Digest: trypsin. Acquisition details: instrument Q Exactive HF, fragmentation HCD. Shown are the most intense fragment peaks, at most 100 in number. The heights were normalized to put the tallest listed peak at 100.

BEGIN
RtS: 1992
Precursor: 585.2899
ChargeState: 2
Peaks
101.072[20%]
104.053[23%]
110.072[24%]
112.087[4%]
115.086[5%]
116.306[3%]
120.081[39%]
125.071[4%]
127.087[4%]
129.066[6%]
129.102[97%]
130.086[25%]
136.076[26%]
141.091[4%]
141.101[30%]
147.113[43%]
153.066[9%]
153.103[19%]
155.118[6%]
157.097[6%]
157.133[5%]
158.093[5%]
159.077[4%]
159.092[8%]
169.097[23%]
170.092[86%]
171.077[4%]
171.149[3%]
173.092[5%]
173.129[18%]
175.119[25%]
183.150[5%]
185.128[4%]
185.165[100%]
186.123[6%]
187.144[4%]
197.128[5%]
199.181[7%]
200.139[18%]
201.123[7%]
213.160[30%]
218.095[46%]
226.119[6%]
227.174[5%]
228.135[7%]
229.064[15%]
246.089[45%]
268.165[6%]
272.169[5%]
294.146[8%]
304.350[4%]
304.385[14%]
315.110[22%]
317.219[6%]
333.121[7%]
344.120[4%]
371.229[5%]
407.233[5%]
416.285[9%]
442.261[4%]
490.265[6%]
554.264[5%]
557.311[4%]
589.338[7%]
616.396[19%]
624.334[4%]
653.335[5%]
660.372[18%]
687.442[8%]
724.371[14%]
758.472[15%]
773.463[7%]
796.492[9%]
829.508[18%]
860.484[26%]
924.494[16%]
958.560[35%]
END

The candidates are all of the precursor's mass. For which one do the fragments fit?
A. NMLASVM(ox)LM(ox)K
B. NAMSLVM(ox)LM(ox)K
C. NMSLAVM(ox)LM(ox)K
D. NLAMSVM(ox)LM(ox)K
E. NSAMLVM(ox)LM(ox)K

Answer: C

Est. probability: 99%
Fragment annotation: 104.05 is imm. M | 129.10 is y(1)-H2O+ | 130.09 is y(1)-NH3+ | 147.11 is y(1)+ | 218.10 is a(2)+ | 229.06 is b(2)-NH3+ | 246.09 is b(2)+ | 294.15 is y(2)+ | 315.11 is b(3)-H2O+ | 333.12 is b(3)+ | 371.23 is int SLAV | 407.23 is y(3)+ | 490.27 is y(4)-CH4SO+ | 554.26 is y(4)+ | 589.34 is y(5)-CH4SO+ | 653.34 is y(5)+ | 660.37 is y(6)-CH4SO+ | 724.37 is y(6)+ | 860.48 is y(8)-CH4SO+ | 924.49 is y(8)+